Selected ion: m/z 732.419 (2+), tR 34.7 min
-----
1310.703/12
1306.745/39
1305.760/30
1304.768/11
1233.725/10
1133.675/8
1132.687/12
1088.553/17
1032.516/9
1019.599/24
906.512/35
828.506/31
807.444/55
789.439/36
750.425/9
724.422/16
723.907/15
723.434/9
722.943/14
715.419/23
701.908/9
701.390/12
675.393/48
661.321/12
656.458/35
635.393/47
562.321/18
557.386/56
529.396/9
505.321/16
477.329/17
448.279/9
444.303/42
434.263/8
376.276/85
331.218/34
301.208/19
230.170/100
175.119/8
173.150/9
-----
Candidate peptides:
* [+229.1629]-AFNINPSDK[+229.1629]: 99%
Modifications: a TMT 6/10/11-plex tag on the N-terminus and a TMT 6/10/11-plex tag on K9; Formula: C60[13C]8H108N14[15N]2O19; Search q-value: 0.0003; Protein match: Lysosome-associated membrane glycoprotein 1 (Lamp1, P14562); Position in protein: 247-255; Protein's organism: Rattus norvegicus; Measured neutral mass: 1462.823 Da
Peak assignments: 230.170 [whole tag] | 301.208 [b1] | 376.276 [y1] | 448.279 [b2] | 562.321 [b3] | 675.393 [b4] | 723.907 [p-NH3++] | 789.439 [b5] | 1088.553 [b8]

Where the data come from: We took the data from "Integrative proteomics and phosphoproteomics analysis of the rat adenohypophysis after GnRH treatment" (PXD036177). Sample from Rattus norvegicus. The sample: material: adenohypophysis; multiplexed conditions: negative control and GnRH (gonadorelin) treated. Peptides were generated by digestion with trypsin. Instrument: Q Exactive HF (fragmentation by HCD).